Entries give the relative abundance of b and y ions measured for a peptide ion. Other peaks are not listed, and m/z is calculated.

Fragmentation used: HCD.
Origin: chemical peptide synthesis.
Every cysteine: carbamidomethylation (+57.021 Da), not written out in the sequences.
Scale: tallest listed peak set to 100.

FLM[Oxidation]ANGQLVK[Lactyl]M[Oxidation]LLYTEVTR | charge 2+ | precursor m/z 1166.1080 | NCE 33
'175.119': 25 <y1>
'261.160': 29 <b2>
'276.167': 24 <y2>
'375.235': 33 <y3>
'408.195': 53 <b3>
'479.232': 16 <b4>
'504.278': 30 <y4>
'593.275': 10 <b5>
'605.325': 70 <y5>
'650.297': 11 <b6>
'669.333': 3 <b11^2>
'768.389': 100 <y6>
'778.355': 8 <b7>
'782.417': 4 <b13^2>
'881.473': 67 <y7>
'891.439': 9 <b8>
'990.508': 6 <b9>
'994.557': 50 <y8>
'1141.592': 33 <y9>
'1190.624': 2 <b10>
'1341.708': 67 <y10>
'1440.777': 40 <y11>
'1450.743': 3 <b12>
'1553.861': 24 <y12>
'1681.919': 7 <y13>
'1738.941': 12 <y14>
'1852.984': 8 <y15>
'1924.021': 5 <y16>

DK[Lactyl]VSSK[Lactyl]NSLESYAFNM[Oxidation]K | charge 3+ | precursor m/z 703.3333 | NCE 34
'147.113': 11 <y1>
'294.148': 19 <y2>
'316.150': 100 <b2>
'408.191': 35 <y3>
'415.219': 55 <b3>
'452.225': 4 <b7^2>
'495.741': 13 <b8^2>
'502.251': 17 <b4>
'555.260': 35 <y4>
'589.283': 2 <b5>
'626.297': 43 <y5>
'789.360': 14 <y6>
'876.392': 36 <y7>
'903.442': 4 <b7>
'990.474': 14 <b8>
'1005.435': 33 <y8>
'1118.519': 8 <y9>
'1205.551': 4 <y10>
'1319.594': 4 <y11>

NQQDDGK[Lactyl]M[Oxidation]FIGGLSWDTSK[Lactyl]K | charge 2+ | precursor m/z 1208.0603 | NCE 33
'147.113': 19 <y1>
'243.109': 53 <b2>
'347.229': 44 <y2>
'434.261': 24 <y3>
'535.309': 34 <y4>
'650.336': 20 <y5>
'923.447': 68 <y7>
'1150.574': 100 <y10>
'1263.658': 33 <y11>
'1410.726': 35 <y12>

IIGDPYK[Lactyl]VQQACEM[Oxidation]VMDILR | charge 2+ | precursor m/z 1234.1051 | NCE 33
'175.119': 91 <y1>
'227.175': 43 <b2>
'288.203': 41 <y2>
'399.224': 28 <b4>
'401.287': 100 <y3>
'516.314': 32 <y4>
'647.354': 49 <y5>
'659.340': 17 <b6>
'859.456': 55 <b7>
'893.458': 28 <y7>
'958.524': 38 <b8>
'1022.501': 27 <y8>
'1147.049': 56 <b19^2>

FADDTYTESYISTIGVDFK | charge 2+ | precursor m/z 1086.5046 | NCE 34
'147.113': 30 <y1>
'219.113': 33 <b2>
'294.181': 68 <y2>
'334.140': 35 <b3>
'409.208': 43 <y3>
'449.167': 37 <b4>
'508.277': 17 <y4>
'550.214': 18 <b5>
'565.298': 100 <y5>
'678.382': 34 <y6>
'779.430': 21 <y7>
'866.462': 64 <y8>
'979.546': 39 <y9>
'1142.609': 24 <y10>
'1229.641': 39 <y11>
'1358.684': 18 <y12>
'1459.731': 36 <y13>
'1622.795': 9 <y14>

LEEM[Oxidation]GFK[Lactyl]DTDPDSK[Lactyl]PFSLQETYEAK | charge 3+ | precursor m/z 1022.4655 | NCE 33
'147.113': 19 <y1>
'218.150': 12 <y2>
'510.256': 8 <y4>
'611.304': 11 <y5>
'740.346': 16 <y6>
'868.405': 21 <y7>
'923.418': 10 <b7>
'1068.521': 37 <y9>
'1215.589': 11 <y10>
'1254.519': 17 <b10>
'1312.642': 100 <y11>

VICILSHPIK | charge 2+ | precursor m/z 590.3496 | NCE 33
'147.113': 22 <y1>
'213.160': 21 <b2>
'260.197': 6 <y2>
'357.250': 34 <y3>
'373.190': 29 <b3>
'484.273': 16 <y8^2>
'486.274': 4 <b4>
'494.309': 10 <y4>
'540.815': 9 <y9^2>
'581.341': 20 <y5>
'694.425': 51 <y6>
'807.509': 38 <y7>
'823.449': 2 <b7>
'967.539': 100 <y8>
'1080.623': 6 <y9>

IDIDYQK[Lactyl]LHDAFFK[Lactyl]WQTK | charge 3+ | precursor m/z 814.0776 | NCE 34
'147.113': 48 <y1>
'229.118': 100 <b2>
'248.160': 56 <y2>
'376.219': 20 <y3>
'562.298': 52 <y4>
'762.414': 26 <y5>
'846.941': 16 <y12^2>
'909.483': 29 <y6>
'992.502': 21 <y14^2>
'1050.015': 35 <y15^2>
'1056.551': 18 <y7>
'1106.557': 32 <y16^2>
'1127.588': 17 <y8>
'1242.615': 41 <y9>
'1379.674': 64 <y10>
'1492.758': 23 <y11>

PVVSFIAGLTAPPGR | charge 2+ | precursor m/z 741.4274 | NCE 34
'175.119': 16 <y1>
'197.128': 87 <b2>
'296.197': 33 <b3>
'329.193': 6 <y3>
'383.229': 17 <b4>
'426.246': 56 <y4>
'497.283': 16 <y5>
'530.297': 16 <b5>
'598.331': 27 <y6>
'643.367': 7 <y13^2>
'643.381': 7 <b6>
'711.415': 12 <y7>
'714.419': 3 <b7>
'768.436': 70 <y8>
'771.440': 3 <b8>
'839.473': 100 <y9>
'952.557': 59 <y10>
'1099.626': 37 <y11>
'1186.658': 85 <y12>
'1285.726': 64 <y13>
'1384.795': 6 <y14>

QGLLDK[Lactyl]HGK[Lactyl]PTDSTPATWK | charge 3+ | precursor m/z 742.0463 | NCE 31
'147.113': 37 <y1>
'186.087': 25 <b2>
'299.171': 38 <b3>
'301.668': 7 <y5^2>
'333.192': 43 <y2>
'352.192': 4 <y6^2>
'434.240': 27 <y3>
'461.243': 5 <b8^2>
'505.277': 10 <y4>
'527.282': 9 <b5>
'602.330': 63 <y5>
'609.828': 1 <b10^2>
'652.330': 2 <y11^2>
'660.351': 3 <b11^2>
'703.377': 25 <y6>
'717.865': 1 <b12^2>
'749.370': 19 <y13^2>
'761.381': 2 <b13^2>
'790.409': 30 <y7>
'811.905': 1 <b14^2>
'849.428': 22 <y14^2>
'905.436': 41 <y8>
'906.942': 18 <y15^2>
'921.479': 61 <b8>
'963.484': 34 <y16^2>
'1006.484': 25 <y9>
'1020.026': 16 <y17^2>
'1048.537': 3 <y18^2>
'1103.537': 100 <y10>
'1121.595': 4 <b9>
'1218.648': 2 <b10>
'1303.653': 4 <y11>
'1360.674': 7 <y12>
'1622.802': 1 <b14>

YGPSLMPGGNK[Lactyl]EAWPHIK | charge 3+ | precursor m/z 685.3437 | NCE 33
'147.113': 12 <y1>
'221.092': 6 <b2>
'247.658': 1 <y4^2>
'260.197': 15 <y2>
'318.145': 1 <b3>
'397.256': 19 <y3>
'405.177': 3 <b4>
'494.309': 100 <y4>
'518.261': 5 <b5>
'540.795': 2 <y8^2>
'649.301': 6 <b6>
'654.838': 4 <y11^2>
'680.388': 20 <y5>
'703.365': 75 <y12^2>
'751.425': 32 <y6>
'768.885': 11 <y13^2>
'880.468': 28 <y7>
'974.440': 2 <b10>
'1080.584': 7 <y8>
'1194.627': 2 <y9>
'1251.648': 6 <y10>
'1308.670': 11 <y11>
'1405.722': 27 <y12>
'1536.763': 2 <y13>